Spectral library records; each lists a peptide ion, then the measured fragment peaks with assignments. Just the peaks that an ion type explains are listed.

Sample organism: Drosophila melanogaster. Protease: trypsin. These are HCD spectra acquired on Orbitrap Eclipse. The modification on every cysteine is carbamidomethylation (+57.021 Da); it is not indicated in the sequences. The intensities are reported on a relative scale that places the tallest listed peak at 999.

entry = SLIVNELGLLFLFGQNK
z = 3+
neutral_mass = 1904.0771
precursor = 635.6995
173.128: 369 [a2], 201.123: 340 [b2], 261.158: 278 [y2],
314.207: 160 [b3], 446.236: 558 [y4], 593.304: 999 [y5],
706.388: 708 [y6], 809.440: 121 [b8-NH3], 826.466: 210 [b8],
853.457: 706 [y7], 921.546: 104 [b9-H2O], 922.531: 123 [b9-NH3],
939.548: 148 [b9], 966.543: 240 [y8], 1136.640: 197 [y10]
END
Assignment confidence: 0.99

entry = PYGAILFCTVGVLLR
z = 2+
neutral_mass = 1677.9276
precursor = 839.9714
175.119: 176 [y1], 201.123: 90 [int. TV], 233.128: 495 [a2],
242.150: 169 [int. GAI], 261.123: 161 [b2], 292.130: 89 [int. YGA],
318.145: 472 [b3], 361.187: 184 [a4], 389.182: 809 [b4],
474.271: 234 [a5], 502.266: 311 [b5], 557.376: 124 [y5],
587.354: 129 [a6], 615.349: 136 [b6], 757.491: 184 [y7],
917.522: 451 [y8], 1064.590: 979 [y9], 1177.673: 999 [y10],
1290.757: 340 [y11], 1418.818: 503 [y13], 1581.878: 94 [y14]
END
Assignment confidence: 0.99

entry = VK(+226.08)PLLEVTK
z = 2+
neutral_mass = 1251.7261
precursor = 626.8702
129.102: 134 [y1-H2O], 130.086: 50 [y1-NH3], 147.112: 104 [y1],
248.160: 98 [y2], 347.228: 61 [y3], 453.270: 139 [int. PLLE],
454.247: 135 [b2], 476.270: 58 [y4], 552.339: 114 [int. PLLEV],
577.336: 127 [y8²⁺], 589.356: 48 [y5], 799.491: 999 [y7],
906.510: 69 [b6]
END
Assignment confidence: 0.90